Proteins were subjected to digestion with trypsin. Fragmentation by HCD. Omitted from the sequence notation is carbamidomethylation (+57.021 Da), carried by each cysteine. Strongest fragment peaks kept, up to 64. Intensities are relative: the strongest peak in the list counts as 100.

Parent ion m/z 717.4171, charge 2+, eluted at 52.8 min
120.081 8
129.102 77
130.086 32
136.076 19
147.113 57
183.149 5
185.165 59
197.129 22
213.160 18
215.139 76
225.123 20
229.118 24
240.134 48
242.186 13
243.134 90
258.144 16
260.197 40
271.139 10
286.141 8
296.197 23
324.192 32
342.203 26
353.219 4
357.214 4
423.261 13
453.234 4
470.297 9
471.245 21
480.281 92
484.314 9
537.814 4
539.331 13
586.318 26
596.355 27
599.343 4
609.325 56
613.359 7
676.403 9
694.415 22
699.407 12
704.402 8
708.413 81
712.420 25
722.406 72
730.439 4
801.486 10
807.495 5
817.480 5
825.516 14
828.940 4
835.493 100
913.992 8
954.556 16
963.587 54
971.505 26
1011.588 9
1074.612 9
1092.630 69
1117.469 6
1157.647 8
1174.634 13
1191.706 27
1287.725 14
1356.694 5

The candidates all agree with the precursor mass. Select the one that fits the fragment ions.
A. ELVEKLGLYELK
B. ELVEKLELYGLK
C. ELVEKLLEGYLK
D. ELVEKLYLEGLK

Selected: C, ELVEKLLEGYLK.

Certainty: confident
Peaks accounted for:
129.102: y1-H2O
130.086: y1-NH3
136.076: Imm-Y
147.113: y1
185.165: int. LV-CO
213.160: int. LV
215.139: a2
225.123: b2-H2O
229.118: int. VE
240.134: int. EK-H2O
242.186: y2-H2O
243.134: b2
258.144: int. EK
260.197: y2
324.192: b3-H2O
342.203: b3
357.214: int. VEK
423.261: y3
453.234: b4-H2O
470.297: int. LVEK
471.245: b4
480.281: y4
484.314: int. EKLL
537.814: y9-H2O²⁺
596.355: y10²⁺
599.343: b5
609.325: y5
694.415: b6-H2O
704.402: y6-H2O
708.413: p-H2O²⁺
712.420: b6
722.406: y6
807.495: b7-H2O
817.480: y7-H2O
825.516: b7
835.493: y7
954.556: b8
963.587: y8
1074.612: y9-H2O
1092.630: y9
1174.634: b10
1191.706: y10
1287.725: b11